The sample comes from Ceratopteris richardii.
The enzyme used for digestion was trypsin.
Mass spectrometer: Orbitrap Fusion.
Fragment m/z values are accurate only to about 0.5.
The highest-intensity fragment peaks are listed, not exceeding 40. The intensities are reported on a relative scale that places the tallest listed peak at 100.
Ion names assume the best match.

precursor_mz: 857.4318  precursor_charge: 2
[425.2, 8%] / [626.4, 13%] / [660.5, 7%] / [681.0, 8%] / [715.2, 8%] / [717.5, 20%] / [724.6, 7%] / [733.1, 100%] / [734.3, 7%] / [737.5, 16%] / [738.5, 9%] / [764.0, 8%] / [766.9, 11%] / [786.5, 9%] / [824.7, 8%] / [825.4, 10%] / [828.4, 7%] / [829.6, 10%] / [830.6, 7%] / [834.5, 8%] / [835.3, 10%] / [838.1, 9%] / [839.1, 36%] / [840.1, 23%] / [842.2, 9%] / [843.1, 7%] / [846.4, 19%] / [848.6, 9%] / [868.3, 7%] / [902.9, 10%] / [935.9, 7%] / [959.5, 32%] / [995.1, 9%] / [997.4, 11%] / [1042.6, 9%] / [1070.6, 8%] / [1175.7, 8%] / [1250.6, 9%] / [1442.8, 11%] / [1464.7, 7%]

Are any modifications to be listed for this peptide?
Yes - cyclisation to pyroglutamate on the N-terminus.

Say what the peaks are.
660.5 = y6+; 717.5 = y7+ +G; 846.4 = y8+ +E; 959.5 = y9+ +I; 1175.7 = y11+ +SE; 681.0 = y13++ +AN; 737.5 = y14++ +L; 425.2 = b4+; 626.4 = b6+ +NS; 868.3 = b8+ +EI; 997.4 = b9+ +E; 828.4 = y8-H2O+; 1070.6 = y10-H2O+; 1250.6 = b12-H2O+; 848.6 = parent-H2O++

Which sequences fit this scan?
[Gln->pyro-Glu]-QELANSEIEGTIDALK 0.99

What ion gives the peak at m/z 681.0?
Ion y13++ is the peak at m/z 681.0: the last 13 residues (ANSEIEGTIDALK), charge 2+.